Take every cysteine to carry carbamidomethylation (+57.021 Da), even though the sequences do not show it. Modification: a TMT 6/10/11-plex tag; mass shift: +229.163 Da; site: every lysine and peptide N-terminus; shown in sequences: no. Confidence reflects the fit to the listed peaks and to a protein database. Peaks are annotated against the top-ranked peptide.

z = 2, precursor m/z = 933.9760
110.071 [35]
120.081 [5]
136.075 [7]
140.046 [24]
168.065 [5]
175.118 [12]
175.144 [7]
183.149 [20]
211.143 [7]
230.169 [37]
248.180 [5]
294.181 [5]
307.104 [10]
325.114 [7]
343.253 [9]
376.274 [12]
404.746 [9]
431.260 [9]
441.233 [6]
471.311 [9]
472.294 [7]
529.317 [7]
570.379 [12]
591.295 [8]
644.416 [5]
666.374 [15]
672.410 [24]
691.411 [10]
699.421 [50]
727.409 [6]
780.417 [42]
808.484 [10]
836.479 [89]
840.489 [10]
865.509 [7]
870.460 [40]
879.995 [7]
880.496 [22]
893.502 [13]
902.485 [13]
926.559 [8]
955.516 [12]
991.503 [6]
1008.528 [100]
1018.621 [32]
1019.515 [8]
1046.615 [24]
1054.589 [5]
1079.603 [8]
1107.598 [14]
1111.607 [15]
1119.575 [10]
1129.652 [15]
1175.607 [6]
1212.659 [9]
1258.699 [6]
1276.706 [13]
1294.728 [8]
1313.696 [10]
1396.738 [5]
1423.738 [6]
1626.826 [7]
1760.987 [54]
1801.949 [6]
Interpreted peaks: tag ion 230.169, y10-CH4SO 1111.607, y1 175.118, y8-CH4SO 955.516, y7-CH4SO 840.489, y11-CH4SO 1212.659, y8 1019.515, b3 591.295, b9 1175.607, y6-CH4SO 727.409, y9-CH4SO 1054.589
Proposed peptide: EMTTGVDIVEQM(ox)IR, probability 25%
Measured neutral mass: 1865.937 Da

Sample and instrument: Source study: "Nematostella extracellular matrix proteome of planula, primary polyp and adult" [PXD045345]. The sample was prepared from Nematostella vectensis. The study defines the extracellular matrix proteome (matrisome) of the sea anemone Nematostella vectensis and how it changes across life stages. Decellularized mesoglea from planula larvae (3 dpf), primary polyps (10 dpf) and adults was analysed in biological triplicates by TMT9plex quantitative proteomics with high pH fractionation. Recorded for this sample: material: decellularized mesoglea (extracellular matrix). Proteins were cut into peptides with trypsin. MS instrument: Q Exactive.